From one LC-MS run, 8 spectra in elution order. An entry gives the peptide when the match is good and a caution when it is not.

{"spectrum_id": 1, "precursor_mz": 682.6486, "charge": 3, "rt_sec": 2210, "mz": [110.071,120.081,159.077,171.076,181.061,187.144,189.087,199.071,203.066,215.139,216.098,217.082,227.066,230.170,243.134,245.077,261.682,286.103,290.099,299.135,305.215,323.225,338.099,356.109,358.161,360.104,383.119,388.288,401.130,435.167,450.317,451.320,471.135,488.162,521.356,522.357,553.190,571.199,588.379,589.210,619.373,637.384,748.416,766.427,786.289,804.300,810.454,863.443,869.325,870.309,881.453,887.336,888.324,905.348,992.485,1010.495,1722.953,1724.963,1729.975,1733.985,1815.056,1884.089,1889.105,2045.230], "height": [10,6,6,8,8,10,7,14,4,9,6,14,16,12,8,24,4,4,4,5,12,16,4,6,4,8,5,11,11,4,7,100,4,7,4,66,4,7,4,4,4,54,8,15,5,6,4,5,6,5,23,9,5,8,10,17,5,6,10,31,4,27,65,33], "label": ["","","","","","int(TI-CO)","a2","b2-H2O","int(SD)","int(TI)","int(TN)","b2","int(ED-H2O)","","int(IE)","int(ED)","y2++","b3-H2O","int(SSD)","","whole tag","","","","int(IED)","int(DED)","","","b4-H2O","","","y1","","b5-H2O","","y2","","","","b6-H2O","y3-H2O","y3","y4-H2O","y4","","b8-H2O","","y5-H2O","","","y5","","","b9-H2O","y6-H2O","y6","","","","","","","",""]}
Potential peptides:
1. ESSDSTNTTIEDEDAK(+304.21), 0.90
Mods: a TMTpro tag on K16; Calculated mass: 2044.9245 Da; Precursor error: -0.3 ppm; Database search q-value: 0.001; Protein: Calcium/calmodulin-dependent protein kinase type II subunit beta (Camk2b, P08413); Precursor neutral mass: 2044.924 Da; Stretches of unproven order: E1-S2, S3-I10

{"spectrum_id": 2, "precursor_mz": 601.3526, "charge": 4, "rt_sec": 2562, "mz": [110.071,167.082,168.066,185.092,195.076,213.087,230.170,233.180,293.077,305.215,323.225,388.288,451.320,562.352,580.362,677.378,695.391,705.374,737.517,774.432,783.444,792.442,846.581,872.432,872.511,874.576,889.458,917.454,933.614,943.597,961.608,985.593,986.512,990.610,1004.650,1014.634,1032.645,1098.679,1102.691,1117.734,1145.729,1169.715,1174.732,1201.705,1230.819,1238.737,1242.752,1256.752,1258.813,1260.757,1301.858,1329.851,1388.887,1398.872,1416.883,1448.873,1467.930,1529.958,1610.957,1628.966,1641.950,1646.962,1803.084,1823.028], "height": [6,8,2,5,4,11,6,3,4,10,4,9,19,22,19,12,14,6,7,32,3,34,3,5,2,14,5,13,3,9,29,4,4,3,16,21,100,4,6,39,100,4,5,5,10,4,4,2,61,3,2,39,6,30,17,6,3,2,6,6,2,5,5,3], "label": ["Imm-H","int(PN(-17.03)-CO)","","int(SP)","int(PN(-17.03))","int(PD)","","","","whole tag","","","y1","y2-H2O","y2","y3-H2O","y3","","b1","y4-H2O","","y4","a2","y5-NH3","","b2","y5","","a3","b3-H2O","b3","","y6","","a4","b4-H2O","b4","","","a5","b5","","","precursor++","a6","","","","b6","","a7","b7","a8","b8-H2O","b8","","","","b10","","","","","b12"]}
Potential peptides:
1. (+304.21)-K(+304.21)HSAILASPN(-17.03)PDEK(+304.21), 0.75
Precursor neutral mass: 2401.381 Da

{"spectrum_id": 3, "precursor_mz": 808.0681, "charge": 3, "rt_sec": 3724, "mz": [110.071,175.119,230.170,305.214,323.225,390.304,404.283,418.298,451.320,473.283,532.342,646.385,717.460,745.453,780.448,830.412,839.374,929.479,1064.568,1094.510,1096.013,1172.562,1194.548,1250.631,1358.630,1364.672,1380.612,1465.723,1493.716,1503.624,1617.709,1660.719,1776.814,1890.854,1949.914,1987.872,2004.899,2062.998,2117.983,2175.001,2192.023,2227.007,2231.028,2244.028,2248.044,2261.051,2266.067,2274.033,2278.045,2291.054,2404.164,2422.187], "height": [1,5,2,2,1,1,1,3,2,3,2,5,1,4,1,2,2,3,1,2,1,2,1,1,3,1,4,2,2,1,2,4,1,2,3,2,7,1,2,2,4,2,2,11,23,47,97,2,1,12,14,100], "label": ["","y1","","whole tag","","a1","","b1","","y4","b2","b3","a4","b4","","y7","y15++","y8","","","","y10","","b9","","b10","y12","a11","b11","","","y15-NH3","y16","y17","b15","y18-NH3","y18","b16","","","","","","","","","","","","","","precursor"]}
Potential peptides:
1. (+304.21)-INNVPAEGENEVNNELANR and a sodium ion in place of a proton (+21.982 Da), position not fixed by the fragments, 0.90
Protein: Fam49b protein (Cyrib, B2GUZ9); Precursor neutral mass: 2421.182 Da

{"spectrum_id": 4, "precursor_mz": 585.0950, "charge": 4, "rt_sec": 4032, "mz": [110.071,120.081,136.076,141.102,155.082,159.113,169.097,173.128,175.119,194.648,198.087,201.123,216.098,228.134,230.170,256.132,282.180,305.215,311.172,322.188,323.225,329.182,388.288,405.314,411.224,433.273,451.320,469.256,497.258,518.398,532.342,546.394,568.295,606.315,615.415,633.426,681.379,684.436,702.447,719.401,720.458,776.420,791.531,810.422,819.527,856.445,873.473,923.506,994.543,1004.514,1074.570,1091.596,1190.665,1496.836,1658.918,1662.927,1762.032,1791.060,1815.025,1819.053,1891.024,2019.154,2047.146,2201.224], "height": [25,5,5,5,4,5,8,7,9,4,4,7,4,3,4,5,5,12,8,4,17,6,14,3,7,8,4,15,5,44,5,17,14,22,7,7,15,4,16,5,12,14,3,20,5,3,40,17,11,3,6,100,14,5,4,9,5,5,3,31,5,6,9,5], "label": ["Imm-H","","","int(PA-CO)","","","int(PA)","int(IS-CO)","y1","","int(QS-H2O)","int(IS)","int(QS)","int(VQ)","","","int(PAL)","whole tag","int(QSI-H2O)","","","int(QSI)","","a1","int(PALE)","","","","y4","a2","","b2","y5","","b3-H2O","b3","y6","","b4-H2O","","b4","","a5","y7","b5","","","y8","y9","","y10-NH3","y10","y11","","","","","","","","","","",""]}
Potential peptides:
1. K(+304.21)ISSVQSIVPALEIANAHR, 0.90
2. (+304.21)-KISSVQSIVPALEIANAHR, 0.05
Positional isomers that this scan does not fully resolve.
Mods: a TMTpro tag on K1; Calculated mass: 2336.3501 Da; Precursor error: +0.4 ppm; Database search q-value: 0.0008; Precursor neutral mass: 2336.351 Da; Stretches of unproven order: K1-I2, Q6-I8, N16-H18

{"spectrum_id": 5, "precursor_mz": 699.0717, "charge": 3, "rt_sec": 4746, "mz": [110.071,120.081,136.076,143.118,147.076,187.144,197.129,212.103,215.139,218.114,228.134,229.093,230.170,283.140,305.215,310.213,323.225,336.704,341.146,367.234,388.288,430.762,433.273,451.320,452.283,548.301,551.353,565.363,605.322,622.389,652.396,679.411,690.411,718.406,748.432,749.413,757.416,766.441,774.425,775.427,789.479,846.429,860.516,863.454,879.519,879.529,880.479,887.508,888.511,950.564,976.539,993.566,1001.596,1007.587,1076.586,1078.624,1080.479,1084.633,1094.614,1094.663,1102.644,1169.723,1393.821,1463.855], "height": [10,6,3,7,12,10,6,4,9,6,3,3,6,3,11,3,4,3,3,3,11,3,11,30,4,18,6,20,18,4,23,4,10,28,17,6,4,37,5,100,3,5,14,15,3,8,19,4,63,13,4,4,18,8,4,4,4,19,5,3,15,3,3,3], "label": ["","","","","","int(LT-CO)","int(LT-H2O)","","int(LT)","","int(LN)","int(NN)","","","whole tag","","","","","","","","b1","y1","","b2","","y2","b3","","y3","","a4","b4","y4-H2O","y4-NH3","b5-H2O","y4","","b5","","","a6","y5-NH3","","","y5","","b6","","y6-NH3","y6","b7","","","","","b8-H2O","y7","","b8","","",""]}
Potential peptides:
1. (+304.21)-QN(+0.98)GIGILTLNNSNK(+304.21), 0.99
Mods: a TMTpro tag on the N-terminus, deamidation on N2 and a TMTpro tag on K14; Calculated mass: 2094.1930 Da; Precursor error: +0.1 ppm; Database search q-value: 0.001; Protein: Ethylmalonyl-CoA decarboxylase (Echdc1, Q6AYG5); Precursor neutral mass: 2094.193 Da; Stretches of unproven order: none

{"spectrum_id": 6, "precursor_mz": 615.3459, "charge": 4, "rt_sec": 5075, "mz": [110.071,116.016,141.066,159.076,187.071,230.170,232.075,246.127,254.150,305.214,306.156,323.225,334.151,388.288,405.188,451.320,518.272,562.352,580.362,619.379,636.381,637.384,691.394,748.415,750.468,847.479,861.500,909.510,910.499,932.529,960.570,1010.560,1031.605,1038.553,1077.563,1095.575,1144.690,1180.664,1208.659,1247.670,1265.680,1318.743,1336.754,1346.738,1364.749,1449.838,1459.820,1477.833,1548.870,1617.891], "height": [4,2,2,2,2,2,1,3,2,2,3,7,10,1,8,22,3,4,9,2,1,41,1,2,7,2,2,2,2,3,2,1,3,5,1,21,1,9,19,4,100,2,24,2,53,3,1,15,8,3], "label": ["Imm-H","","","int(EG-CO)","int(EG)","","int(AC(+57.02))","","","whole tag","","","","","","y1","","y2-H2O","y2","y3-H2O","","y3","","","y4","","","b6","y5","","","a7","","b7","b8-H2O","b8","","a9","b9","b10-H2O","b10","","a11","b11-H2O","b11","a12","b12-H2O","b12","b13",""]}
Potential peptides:
1. (+304.21)-VN(-17.03)HALSEGLGVIAC(+57.02)IGEK(+304.21), 0.70
Precursor neutral mass: 2457.354 Da

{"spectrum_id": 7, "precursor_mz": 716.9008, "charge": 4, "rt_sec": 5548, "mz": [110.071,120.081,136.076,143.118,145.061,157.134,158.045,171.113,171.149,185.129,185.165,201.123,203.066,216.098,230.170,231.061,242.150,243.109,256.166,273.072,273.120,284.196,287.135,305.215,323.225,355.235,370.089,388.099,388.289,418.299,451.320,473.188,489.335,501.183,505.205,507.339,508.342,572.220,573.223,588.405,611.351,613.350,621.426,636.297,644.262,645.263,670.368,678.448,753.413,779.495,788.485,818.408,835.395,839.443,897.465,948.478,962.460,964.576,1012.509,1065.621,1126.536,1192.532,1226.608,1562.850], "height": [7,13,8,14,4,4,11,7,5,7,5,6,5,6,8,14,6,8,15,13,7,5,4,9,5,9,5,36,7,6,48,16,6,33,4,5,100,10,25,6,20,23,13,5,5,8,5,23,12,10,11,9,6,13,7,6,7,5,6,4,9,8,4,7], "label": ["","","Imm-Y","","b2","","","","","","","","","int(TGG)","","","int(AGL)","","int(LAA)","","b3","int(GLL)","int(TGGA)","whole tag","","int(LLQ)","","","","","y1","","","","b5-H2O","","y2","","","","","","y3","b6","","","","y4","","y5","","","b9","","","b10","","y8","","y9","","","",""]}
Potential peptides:
1. SGQSYLAAGLLQNQVAVVTGGATGIGK(+304.21), 0.90
Mods: a TMTpro tag on K27; Calculated mass: 2863.5728 Da; Precursor error: +0.4 ppm; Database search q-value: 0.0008; Protein: Peroxisomal trans-2-enoyl-CoA reductase (Pecr, Q9WVK3); Precursor neutral mass: 2863.574 Da; Stretches of unproven order: S1-G2, S4-L6, A7-G9, L11-V18, G20-A22

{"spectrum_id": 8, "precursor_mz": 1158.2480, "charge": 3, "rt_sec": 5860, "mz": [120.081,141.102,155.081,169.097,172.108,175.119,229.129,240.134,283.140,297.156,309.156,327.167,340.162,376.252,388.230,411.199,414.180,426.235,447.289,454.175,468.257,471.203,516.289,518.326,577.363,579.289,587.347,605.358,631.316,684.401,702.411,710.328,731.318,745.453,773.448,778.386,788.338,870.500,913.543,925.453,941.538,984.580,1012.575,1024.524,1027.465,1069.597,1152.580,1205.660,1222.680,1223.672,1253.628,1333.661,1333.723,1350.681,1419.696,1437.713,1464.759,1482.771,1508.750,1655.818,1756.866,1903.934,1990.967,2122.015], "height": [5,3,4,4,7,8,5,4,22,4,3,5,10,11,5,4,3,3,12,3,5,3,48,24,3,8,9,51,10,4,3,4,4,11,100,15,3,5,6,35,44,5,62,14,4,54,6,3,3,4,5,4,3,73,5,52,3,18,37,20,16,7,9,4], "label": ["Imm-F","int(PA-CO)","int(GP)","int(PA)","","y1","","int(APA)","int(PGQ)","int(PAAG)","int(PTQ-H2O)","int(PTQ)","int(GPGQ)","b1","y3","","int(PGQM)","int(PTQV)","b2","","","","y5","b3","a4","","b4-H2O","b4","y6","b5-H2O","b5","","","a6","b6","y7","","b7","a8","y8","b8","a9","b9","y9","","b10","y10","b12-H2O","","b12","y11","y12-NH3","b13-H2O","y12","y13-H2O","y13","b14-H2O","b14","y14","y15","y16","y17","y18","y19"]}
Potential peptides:
1. (+304.21)-AAASPAPAAGPGQMSFTFASPTQVFFDGANVR, 0.99
Mods: a TMTpro tag on the N-terminus; Calculated mass: 3471.7206 Da; Precursor error: +0.4 ppm; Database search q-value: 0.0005; Precursor neutral mass: 3471.722 Da; Stretches of unproven order: P11-G12, G28-A29, N30-V31

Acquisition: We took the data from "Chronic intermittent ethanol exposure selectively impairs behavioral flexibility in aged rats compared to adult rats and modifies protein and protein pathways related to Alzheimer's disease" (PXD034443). organism=Rattus norvegicus. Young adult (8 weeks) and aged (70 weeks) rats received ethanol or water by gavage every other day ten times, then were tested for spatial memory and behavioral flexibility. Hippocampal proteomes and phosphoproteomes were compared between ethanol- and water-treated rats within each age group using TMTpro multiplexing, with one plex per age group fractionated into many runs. Sample conditions: material: hippocampus; time: young adult (8 weeks old at start); tmt mix: ethanol gavage and water gavage rats; fraction: 10. Proteolysis: trypsin. Tandem mass spectra were obtained on Q Exactive HF.